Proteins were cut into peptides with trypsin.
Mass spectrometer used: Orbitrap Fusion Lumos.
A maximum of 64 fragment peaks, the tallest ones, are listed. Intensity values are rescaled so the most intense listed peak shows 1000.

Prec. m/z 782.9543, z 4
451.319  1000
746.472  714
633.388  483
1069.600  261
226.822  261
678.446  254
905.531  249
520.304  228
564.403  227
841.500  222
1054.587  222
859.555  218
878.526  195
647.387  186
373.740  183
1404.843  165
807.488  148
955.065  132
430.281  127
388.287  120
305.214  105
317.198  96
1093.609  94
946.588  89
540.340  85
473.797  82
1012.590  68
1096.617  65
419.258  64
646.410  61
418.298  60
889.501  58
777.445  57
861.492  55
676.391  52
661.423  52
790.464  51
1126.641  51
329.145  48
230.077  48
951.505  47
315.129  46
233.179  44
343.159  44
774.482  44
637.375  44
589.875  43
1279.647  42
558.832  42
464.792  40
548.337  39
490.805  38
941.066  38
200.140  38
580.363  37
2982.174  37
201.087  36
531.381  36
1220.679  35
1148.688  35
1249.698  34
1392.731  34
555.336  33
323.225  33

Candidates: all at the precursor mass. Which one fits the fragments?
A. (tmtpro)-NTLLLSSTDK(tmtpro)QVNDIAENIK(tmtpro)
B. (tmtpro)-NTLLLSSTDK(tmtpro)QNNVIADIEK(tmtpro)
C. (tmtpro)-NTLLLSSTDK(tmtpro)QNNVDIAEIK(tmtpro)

(A)
The b and y ion matches total 17 for A, 11 for B and 12 for C.

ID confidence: very high, 99%
Assignments:
int AE 201.087
int ND 230.077
tag ion 305.214
int AEN 315.129
int VND 329.145
int NDI 343.159
b1 419.258
y1 451.319
b2 520.304
int DK(tmtpro) 548.337
y2 564.403
b3 633.388
y3-NH3 661.423
int DK(tmtpro)Q 676.391
y3 678.446
b4 746.472
int K(tmtpro)QVN 774.482
int TDK(tmtpro)Q 777.445
y4-NH3 790.464
y4 807.488
b10^2 841.500
b5 859.555
y5-NH3 861.492
y5 878.526
b11^2 905.531
b6 946.588
b12^2 955.065
b14^2 1069.600
y8 1220.679
b9 1249.698